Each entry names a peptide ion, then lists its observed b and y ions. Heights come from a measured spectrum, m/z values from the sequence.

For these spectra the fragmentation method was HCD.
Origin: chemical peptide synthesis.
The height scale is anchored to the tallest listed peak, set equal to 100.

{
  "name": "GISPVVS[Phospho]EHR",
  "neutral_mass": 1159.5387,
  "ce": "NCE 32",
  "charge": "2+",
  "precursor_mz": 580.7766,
  "ions": [[171.113, 81, "b2"], [175.119, 30, "y1"], [258.145, 40, "b3"], [312.178, 48, "y2"], [441.220, 14, "y3"], [452.208, 100, "y7++"], [454.266, 7, "b5"], [495.724, 39, "y8++"], [608.219, 36, "y4"], [707.287, 16, "y5"], [903.408, 32, "y7"], [990.440, 14, "y8"]]
}

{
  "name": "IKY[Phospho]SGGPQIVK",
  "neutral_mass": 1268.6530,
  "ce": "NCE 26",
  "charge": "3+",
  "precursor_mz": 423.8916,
  "ions": [[147.113, 61, "y1"], [242.186, 3, "b2"], [246.181, 33, "y2"], [286.628, 3, "b4++"], [292.692, 100, "y5++"], [315.138, 6, "b5++"], [321.203, 16, "y6++"], [343.649, 12, "b6++"], [359.265, 33, "y3"], [392.175, 8, "b7++"], [456.205, 56, "b8++"], [485.216, 8, "b3"], [487.324, 32, "y4"], [512.747, 14, "b9++"], [562.281, 2, "b10++"], [572.248, 4, "b4"], [578.792, 81, "y10++"], [584.377, 58, "y5"], [629.269, 13, "b5"], [641.398, 14, "y6"], [686.291, 66, "b6"], [698.420, 18, "y7"], [783.344, 2, "b7"], [785.452, 2, "y8"], [911.402, 39, "b8"], [1024.486, 8, "b9"], [1028.481, 3, "y9"]]
}

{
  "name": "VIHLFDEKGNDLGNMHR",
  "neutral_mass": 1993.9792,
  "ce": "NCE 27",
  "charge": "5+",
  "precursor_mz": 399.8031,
  "ions": [[156.593, 2, "y2++"], [175.119, 33, "y1"], [213.160, 2, "b2"], [222.113, 8, "y3++"], [279.134, 12, "y4++"], [307.645, 28, "y5++"], [312.178, 50, "y2"], [350.219, 33, "b3"], [364.187, 21, "y6++"], [381.189, 8, "y10+++"], [421.701, 2, "y7++"], [424.203, 14, "y11+++"], [443.218, 32, "y3"], [462.546, 8, "y12+++"], [463.303, 6, "b4"], [507.233, 20, "y9++"], [511.569, 8, "y13+++"], [549.263, 10, "y14+++"], [557.261, 30, "y4"], [571.280, 14, "y10++"], [594.950, 13, "y15+++"], [614.283, 100, "y5"], [634.817, 8, "b11++"], [635.802, 8, "y11++"], [693.315, 23, "y12++"], [727.367, 15, "y6"], [766.849, 19, "y13++"], [842.394, 3, "y7"], [1013.458, 8, "y9"]]
}

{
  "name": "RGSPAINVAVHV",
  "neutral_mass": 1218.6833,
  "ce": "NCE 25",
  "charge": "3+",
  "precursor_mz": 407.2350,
  "ions": [[199.611, 2, "b4++"], [235.130, 1, "b5++"], [255.145, 31, "y2"], [262.663, 1, "y5++"], [291.672, 2, "b6++"], [301.162, 10, "b3"], [319.685, 1, "y6++"], [348.693, 2, "b7++"], [354.214, 10, "y3"], [376.227, 1, "y7++"], [398.227, 2, "b8++"], [425.251, 25, "y4"], [469.252, 100, "b5"], [524.319, 12, "y5"], [582.336, 19, "b6"], [638.362, 21, "y6"], [696.379, 14, "b7"], [751.446, 2, "y7"]]
}

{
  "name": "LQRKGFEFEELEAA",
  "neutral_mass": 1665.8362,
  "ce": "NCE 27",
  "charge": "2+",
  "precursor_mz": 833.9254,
  "ions": [[161.092, 8, "y2"], [242.150, 11, "b2"], [290.135, 6, "y3"], [398.251, 8, "b3"], [403.219, 4, "y4"], [526.346, 8, "b4"], [532.261, 3, "y5"], [568.298, 11, "b9++"], [583.367, 2, "b5"], [632.820, 50, "b10++"], [689.362, 60, "b11++"], [730.436, 5, "b6"], [753.883, 100, "b12++"], [789.402, 66, "b13++"], [859.478, 15, "b7"], [1006.547, 10, "b8"], [1135.589, 10, "b9"], [1264.632, 13, "b10"], [1377.716, 9, "b11"], [1506.759, 3, "b12"]]
}

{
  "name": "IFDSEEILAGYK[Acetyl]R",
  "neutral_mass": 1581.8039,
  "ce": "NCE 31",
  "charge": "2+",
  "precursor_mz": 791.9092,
  "ions": [[175.119, 14, "y1"], [261.160, 18, "b2"], [345.224, 9, "y2"], [376.187, 17, "b3"], [463.219, 5, "b4"], [508.288, 10, "y3"], [565.309, 72, "y4"], [592.261, 5, "b5"], [636.346, 86, "y5"], [721.304, 17, "b6"], [749.430, 100, "y6"], [834.388, 7, "b7"], [862.515, 49, "y7"], [991.557, 49, "y8"], [1120.600, 18, "y9"], [1207.632, 27, "y10"], [1322.659, 51, "y11"], [1469.727, 9, "y12"]]
}

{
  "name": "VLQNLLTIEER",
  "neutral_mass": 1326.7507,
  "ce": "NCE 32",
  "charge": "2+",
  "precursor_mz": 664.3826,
  "ions": [[175.119, 15, "y1"], [213.160, 26, "b2"], [304.162, 25, "y2"], [341.218, 17, "b3"], [433.204, 23, "y3"], [455.261, 11, "b4"], [546.288, 25, "y4"], [558.306, 2, "y9++"], [568.345, 11, "b5"], [647.336, 86, "y5"], [681.429, 1, "b6"], [760.420, 100, "y6"], [873.504, 32, "y7"], [987.547, 67, "y8"], [1115.605, 39, "y9"], [1228.690, 3, "y10"]]
}